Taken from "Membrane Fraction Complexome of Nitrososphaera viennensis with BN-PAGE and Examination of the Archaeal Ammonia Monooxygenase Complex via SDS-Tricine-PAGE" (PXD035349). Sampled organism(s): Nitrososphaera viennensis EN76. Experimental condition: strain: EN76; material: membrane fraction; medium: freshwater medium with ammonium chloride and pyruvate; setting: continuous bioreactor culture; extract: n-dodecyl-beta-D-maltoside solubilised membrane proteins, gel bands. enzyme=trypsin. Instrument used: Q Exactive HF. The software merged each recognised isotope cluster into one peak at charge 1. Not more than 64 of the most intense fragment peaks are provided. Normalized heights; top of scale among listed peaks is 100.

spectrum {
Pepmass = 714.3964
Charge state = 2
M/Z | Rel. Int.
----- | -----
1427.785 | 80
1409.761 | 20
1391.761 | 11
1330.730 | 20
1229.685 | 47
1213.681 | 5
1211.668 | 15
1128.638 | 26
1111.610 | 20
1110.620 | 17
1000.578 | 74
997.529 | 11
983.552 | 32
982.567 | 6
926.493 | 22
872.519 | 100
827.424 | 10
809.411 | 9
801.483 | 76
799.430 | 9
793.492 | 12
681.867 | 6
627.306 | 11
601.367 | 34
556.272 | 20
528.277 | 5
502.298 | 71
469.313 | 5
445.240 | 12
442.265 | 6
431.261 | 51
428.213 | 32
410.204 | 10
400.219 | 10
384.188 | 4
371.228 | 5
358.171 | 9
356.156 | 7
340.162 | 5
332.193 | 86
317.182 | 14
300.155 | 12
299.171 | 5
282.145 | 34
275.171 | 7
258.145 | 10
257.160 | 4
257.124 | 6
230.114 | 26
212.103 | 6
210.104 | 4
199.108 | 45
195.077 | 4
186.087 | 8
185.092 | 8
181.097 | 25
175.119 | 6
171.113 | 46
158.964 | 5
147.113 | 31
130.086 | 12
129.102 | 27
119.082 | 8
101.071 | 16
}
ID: PTTQQASLVAVGQK
ID confidence: 0.99
Precursor error: +0.2 ppm; Explained intensity: 90%; From protein: CARDB domain-containing protein (NVIE_028570, A0A060HUM0); Protein positions: 219-232; Species: Nitrososphaera viennensis; Neutral mass: 1426.778 Da; Cleavage: one end was not made by the enzyme
Identified fragments:
872.52  y_9
332.19  y_3
1427.79  p
801.48  y_8
1000.58  y_10
502.30  y_5
431.26  y_4
1229.69  y_12
171.11  a_2
199.11  b_2
282.15  b_3-H2O
601.37  y_6
983.55  y_10-NH3
428.21  b_4
147.11  y_1
129.10  y_1-H2O
230.11  int TQ
1128.64  y_11
181.10  b_2-H2O
926.49  b_9
556.27  b_5
1111.61  y_11-NH3
1330.73  y_13
1110.62  y_11-H2O
101.07  imm(Q)
1211.67  y_12-H2O
130.09  y_1-NH3
300.16  b_3
627.31  b_6
997.53  b_10
827.42  b_8
410.20  b_4-H2O
258.15  y_2-NH3
400.22  a_4
799.43  a_8
809.41  b_8-H2O
358.17  int TQQ
186.09  int GQ
275.17  y_2
212.10  int TQ-H2O
982.57  y_10-H2O
257.12  int QQ
371.23  int ASLV
528.28  a_5
340.16  int TQQ-H2O
257.16  y_2-H2O